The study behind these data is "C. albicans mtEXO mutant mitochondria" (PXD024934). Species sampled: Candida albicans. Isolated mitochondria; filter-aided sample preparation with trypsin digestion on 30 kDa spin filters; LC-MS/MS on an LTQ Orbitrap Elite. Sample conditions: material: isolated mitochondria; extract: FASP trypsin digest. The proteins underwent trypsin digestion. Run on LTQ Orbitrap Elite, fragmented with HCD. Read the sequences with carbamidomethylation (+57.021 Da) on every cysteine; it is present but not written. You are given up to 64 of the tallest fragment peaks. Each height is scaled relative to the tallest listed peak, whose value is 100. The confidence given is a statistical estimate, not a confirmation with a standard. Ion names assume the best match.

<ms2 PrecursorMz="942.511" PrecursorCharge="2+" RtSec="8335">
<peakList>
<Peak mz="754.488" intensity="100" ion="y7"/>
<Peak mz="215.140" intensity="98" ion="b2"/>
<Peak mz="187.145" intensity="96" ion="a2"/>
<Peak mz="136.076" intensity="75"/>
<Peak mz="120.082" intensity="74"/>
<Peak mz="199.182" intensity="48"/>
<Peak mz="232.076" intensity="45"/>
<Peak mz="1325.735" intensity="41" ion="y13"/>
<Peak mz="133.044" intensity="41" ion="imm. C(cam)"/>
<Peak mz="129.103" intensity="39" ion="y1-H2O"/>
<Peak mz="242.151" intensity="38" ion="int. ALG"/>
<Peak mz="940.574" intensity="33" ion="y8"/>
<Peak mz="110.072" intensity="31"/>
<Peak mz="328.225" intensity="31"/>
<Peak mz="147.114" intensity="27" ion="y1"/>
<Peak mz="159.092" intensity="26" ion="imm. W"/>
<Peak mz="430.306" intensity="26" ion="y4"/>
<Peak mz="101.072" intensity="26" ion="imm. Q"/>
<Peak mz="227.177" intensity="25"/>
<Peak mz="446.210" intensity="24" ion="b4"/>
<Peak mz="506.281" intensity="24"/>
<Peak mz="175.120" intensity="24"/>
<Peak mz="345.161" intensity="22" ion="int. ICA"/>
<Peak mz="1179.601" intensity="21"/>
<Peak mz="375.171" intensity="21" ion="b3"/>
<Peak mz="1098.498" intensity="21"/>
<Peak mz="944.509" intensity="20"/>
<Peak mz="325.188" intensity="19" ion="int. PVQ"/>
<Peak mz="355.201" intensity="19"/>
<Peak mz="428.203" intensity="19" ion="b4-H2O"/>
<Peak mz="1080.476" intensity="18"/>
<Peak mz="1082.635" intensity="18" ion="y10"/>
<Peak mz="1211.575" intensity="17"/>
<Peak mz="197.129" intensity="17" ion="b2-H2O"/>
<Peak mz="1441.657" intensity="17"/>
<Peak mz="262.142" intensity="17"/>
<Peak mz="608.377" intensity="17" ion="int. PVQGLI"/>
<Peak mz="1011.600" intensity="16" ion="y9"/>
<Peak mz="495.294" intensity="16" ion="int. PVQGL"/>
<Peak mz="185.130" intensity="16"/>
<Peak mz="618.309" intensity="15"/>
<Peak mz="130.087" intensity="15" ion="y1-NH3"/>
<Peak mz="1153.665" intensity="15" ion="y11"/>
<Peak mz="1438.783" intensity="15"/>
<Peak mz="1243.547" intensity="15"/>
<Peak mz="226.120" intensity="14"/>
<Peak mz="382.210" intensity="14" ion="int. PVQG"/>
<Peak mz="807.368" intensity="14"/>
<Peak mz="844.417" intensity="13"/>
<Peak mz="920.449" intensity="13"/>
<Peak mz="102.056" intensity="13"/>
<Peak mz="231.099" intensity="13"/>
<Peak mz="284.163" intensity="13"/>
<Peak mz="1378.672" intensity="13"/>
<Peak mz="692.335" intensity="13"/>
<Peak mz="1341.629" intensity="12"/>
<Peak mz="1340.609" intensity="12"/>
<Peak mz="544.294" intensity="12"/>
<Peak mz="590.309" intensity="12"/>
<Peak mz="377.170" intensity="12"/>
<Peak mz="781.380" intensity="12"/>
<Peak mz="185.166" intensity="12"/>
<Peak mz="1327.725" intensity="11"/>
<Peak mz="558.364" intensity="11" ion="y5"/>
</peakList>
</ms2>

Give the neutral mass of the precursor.
From (m/z − 1.00728) × 2 we get 1883.007 Da.

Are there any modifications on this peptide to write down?
No, there is none to report.

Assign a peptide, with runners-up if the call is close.
TICALGDAAAWPVQGLIK
Confidence: high, 99%

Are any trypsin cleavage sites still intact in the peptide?
No, none.

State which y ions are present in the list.
y1, y4, y5, y7, y8, y9, y10, y11 and y13.

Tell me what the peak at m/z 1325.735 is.
At m/z 1325.735 the ion is y13, which denotes the last 13 residues (GDAAAWPVQGLIK), charge 1+.

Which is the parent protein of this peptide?
NADH dehydrogenase [ubiquinone] flavoprotein 1, mitochondrial (NDH51, Q59TD5), residues 425 to 442.